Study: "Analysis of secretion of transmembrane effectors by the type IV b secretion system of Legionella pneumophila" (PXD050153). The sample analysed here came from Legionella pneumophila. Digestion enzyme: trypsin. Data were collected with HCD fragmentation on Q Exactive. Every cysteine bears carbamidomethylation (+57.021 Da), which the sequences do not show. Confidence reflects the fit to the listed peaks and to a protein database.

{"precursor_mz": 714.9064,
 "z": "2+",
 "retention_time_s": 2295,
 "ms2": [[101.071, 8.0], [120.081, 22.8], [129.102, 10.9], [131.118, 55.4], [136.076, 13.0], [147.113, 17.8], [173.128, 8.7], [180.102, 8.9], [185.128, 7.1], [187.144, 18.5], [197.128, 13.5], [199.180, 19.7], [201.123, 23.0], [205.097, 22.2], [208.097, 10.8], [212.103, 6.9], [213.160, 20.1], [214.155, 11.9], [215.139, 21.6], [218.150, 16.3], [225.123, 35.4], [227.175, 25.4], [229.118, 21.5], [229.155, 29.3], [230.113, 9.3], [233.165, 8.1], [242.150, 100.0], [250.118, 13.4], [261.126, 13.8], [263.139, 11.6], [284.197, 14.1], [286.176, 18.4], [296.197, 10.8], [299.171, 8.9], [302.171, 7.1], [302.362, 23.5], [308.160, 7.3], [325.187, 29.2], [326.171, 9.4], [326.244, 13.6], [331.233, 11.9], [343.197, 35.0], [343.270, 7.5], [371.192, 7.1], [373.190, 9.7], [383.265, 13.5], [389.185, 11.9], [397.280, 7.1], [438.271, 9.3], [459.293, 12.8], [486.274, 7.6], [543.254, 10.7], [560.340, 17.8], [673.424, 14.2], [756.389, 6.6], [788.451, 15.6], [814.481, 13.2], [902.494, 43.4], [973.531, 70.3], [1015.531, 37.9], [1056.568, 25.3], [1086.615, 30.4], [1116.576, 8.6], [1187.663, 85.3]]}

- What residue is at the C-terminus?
  Lysine, K.

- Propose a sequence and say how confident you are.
  LQTLANDLTQLAK
Confidence: 0.99

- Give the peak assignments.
  101.071 → immonium Q
129.102 → y1-H2O
147.113 → y1
185.128 → int(LA)
187.144 → int(TL-CO)
197.128 → int(TL-H2O)
201.123 → y2-NH3
212.103 → int(QT-H2O)
214.155 → a2
215.139 → int(TL)
218.150 → y2
225.123 → b2-NH3
229.118 → int(DL)
230.113 → int(QT)
242.150 → b2
286.176 → int(TLA)
299.171 → int(LAN)
325.187 → b3-H2O
326.171 → b3-NH3
331.233 → y3
343.197 → b3
438.271 → b4-H2O
459.293 → y4
560.340 → y5
673.424 → y6
756.389 → b7
788.451 → y7
902.494 → y8
973.531 → y9
1086.615 → y10
1187.663 → y11

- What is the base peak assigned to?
  Peak at m/z 242.150, assigned b2: the first 2 residues (LQ), charge 1+.

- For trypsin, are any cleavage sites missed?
  Missed sites: 0.